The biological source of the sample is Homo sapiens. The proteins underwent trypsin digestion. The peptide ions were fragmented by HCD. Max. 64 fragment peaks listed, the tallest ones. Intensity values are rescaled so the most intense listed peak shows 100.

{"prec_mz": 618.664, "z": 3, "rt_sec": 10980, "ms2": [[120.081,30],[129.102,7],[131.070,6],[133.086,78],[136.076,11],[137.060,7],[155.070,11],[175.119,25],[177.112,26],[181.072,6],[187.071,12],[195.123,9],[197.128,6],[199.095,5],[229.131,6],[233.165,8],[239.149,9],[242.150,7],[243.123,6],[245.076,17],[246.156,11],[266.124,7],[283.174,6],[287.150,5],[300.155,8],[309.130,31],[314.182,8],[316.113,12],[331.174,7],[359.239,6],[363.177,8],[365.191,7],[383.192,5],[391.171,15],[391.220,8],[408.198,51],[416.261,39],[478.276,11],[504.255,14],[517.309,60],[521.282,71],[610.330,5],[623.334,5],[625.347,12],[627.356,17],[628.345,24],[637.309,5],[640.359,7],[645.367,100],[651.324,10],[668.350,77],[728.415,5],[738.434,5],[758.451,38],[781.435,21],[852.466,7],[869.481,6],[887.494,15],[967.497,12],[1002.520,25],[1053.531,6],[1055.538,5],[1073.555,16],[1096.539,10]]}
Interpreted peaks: {"imm F": 120.081, "b2^2": 155.070, "y1": 175.119, "b1": 181.072, "int(AD)": 187.071, "y2-NH3": 229.131, "int(IQ)": 242.150, "int(DE)": 245.076, "y2": 246.156, "int(IAD)": 300.155, "b2": 309.130, "y6-H2O^2": 314.182, "int(ADE)": 316.113, "y3": 359.239, "b3-NH3": 391.171, "b6^2": 391.220, "b3": 408.198, "y4": 416.261, "b4-NH3": 504.255, "y5": 517.309, "b4": 521.282, "y6-H2O": 627.356, "y6-NH3": 628.345, "a5": 640.359, "y6": 645.367, "b5-NH3": 651.324, "b5": 668.350, "y7": 758.451, "b6": 781.435, "b7": 852.466, "y8-H2O": 869.481, "y8": 887.494, "b8": 967.497, "y9": 1002.520, "y10-H2O": 1055.538, "y10": 1073.555, "b9": 1096.539}
Candidates, best first:
  [+43.0058]-HQVLFIADEIQTGLAR - high
Protein: Ornithine aminotransferase, mitochondrial (OAT, P04181) | Protein's organism: Homo sapiens | Observed mass: 1852.970 Da | Stretches of unproven order: none